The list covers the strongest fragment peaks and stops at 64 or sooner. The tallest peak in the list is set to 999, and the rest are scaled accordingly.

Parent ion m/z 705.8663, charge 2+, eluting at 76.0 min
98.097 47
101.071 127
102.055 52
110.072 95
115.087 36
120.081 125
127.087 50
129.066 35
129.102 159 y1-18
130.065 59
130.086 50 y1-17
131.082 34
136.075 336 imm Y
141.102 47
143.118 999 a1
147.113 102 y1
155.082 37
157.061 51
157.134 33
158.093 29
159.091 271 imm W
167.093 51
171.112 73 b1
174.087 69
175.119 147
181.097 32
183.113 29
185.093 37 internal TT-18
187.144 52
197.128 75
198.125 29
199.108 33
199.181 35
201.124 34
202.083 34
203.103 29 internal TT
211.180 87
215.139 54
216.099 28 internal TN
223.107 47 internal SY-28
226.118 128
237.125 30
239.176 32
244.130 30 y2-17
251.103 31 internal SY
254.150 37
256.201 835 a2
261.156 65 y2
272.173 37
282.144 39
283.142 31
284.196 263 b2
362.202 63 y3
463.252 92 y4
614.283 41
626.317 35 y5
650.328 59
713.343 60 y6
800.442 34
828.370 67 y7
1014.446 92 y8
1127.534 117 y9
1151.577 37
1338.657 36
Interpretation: [Carbamidomethyl]-LIIWDSYTTNK
Probability correct: 90%
Modified residues: carbamidomethylation on the N-terminus; Theoretical neutral mass: 1409.7191 Da; Matched intensity: 64%; Backbone bonds with an ion: 10 of 10; Measured neutral mass: 1409.718 Da; Residues whose order the peaks leave open: none

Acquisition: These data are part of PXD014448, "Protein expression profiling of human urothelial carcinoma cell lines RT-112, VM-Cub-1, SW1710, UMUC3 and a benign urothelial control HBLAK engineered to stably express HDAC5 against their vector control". Species: Homo sapiens. Recorded for this sample: strain: RT-112; material: cultured cells; genotype: HDAC5 overexpression (lentiviral); health: urothelial carcinoma; medium: DMEM GlutaMAX with 10% fetal calf serum. Cleavage enzyme: trypsin. The peptide ions were fragmented by HCD; the mass spectrometer was Q Exactive.